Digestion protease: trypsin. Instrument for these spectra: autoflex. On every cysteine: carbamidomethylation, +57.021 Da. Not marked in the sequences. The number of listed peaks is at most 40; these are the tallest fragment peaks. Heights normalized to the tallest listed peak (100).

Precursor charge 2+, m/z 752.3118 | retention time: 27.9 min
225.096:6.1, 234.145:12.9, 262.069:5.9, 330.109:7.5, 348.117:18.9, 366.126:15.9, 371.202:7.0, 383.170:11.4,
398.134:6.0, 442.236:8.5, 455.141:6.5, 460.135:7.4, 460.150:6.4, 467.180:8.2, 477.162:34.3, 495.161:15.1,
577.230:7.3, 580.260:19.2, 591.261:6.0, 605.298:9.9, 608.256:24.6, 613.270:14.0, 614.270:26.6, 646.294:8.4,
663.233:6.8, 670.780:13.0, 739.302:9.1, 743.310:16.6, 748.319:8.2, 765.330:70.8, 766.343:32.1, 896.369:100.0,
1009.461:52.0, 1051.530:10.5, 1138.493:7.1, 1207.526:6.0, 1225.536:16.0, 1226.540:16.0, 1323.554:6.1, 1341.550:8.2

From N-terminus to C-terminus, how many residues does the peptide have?
Peptide length = 12 residues.

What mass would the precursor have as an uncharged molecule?
1502.609 Da, found by subtracting 1.00728 from the m/z and multiplying the difference by 2.

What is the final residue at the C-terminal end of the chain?
That is lysine (K).

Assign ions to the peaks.
  225.096 int. HS
  234.145 y2
  348.117 b3-H2O
  366.126 b3
  371.202 y3
  383.170 y6(2+)
  442.236 y4
  455.141 int. MCY
  477.162 b4-H2O
  580.260 a5
  605.298 y5
  608.256 b5
  613.270 y10(2+)
  670.780 y11(2+)
  739.302 b6
  743.310 parent-H2O(2+)
  748.319 y6-NH3
  765.330 y6
  896.369 y7
  1009.461 y8
  1138.493 y9
  1207.526 y10-H2O
  1225.536 y10
  1226.540 y10 13C
  1323.554 y11-NH3

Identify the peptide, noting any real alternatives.
YDSELMCYAHSK
ID confidence: 0.99

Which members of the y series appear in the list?
y2, y3, y4, y5, y6, y7, y8, y9, y10 and y11.

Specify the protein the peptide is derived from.
Di-N-acetylchitobiase (CTBS, Q01459), residues 87 to 98.